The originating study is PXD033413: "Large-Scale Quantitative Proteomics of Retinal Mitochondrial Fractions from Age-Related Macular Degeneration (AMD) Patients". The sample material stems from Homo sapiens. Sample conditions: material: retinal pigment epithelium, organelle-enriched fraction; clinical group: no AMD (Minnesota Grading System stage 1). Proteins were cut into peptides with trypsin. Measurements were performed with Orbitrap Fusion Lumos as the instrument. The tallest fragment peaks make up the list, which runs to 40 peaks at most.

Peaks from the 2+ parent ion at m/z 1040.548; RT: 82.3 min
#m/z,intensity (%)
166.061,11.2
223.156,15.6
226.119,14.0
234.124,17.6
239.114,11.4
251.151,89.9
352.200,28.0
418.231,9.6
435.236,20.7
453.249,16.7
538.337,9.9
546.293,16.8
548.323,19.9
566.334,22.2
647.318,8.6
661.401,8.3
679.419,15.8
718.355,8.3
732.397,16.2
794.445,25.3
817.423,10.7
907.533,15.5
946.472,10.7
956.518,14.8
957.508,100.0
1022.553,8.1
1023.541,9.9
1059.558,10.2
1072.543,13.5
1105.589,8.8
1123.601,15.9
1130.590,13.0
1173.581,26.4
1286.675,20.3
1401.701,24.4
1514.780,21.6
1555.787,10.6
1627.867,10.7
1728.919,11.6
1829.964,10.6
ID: LHTTLLDITDPQSVQQ(deam)AAK (fairly confident, 90%) / LHTTLLDITDPQSVQ(deam)QAAK (doubtful, 5%)
Positional isomers that this scan does not fully resolve.
Matched intensity: 82%; Taxon: Homo sapiens; Measured neutral mass: 2079.081 Da; Order not shown by the fragments: L1-H2, P11-Q12, S13-V14, Q16-K19
Ion assignments, assuming the first:
- 223.156: a(2)
- 226.119: int PQ
- 239.114: int HT
- 251.151: b(2)
- 352.200: b(3)
- 418.231: y(4)
- 435.236: b(4)-H2O
- 453.249: b(4)
- 538.337: a(5)
- 546.293: y(5)
- 548.323: b(5)-H2O
- 566.334: b(5)
- 661.401: b(6)-H2O
- 679.419: b(6)
- 732.397: y(7)
- 794.445: b(7)
- 907.533: b(8)
- 957.508: y(9)
- 1072.543: y(10)
- 1105.589: b(10)-H2O
- 1123.601: b(10)
- 1173.581: y(11)
- 1286.675: y(12)
- 1401.701: y(13)
- 1514.780: y(14)
- 1627.867: y(15)
- 1728.919: y(16)
- 1829.964: y(17)